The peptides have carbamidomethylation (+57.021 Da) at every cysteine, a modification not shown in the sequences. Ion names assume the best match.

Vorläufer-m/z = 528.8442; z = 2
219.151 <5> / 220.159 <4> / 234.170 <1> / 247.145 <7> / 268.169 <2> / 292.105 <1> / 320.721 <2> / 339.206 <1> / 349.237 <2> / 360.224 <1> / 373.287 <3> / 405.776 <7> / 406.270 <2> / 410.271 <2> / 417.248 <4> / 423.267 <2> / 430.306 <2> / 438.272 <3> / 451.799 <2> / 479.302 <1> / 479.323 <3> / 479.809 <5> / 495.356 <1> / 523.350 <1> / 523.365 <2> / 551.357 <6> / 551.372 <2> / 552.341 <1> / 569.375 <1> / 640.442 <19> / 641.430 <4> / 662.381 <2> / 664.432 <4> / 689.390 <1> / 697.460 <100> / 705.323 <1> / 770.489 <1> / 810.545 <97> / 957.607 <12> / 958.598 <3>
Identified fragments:
y3 +LIK 373.287
y4 +G 430.306
y6 +PL 640.442
y6 2+ 320.721
y7 +G 697.460
y7 2+ 349.237
y8 +I 810.545
y8 2+ 405.776
y9 +F 957.607
y9 2+ 479.302
b2 +VF 247.145
b3 +I 360.224
b4 +G 417.248
a2 219.151
Candidate peptides:
#1 VFIGPLGLIK [99%]
Elemental formula: C53H89N11O11
Explained intensity: 81%
Cleavages seen: 6 of 9
Organism: Bos taurus
Precursor neutral mass: 1055.674 Da
Order taken from the database: P5-L6, L8-K10

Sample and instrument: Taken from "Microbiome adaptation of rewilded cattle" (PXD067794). organism=Bos taurus. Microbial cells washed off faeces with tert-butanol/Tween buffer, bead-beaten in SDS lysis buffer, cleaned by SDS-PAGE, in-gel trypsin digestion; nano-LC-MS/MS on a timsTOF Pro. Conditions of this sample: material: feces; setting: rewilded free-ranging herd, forest and coastal foraging; extract: microbial cell protein, in-gel tryptic digest. The digest was prepared with trypsin. The experiment used timsTOF Pro as its mass spectrometer.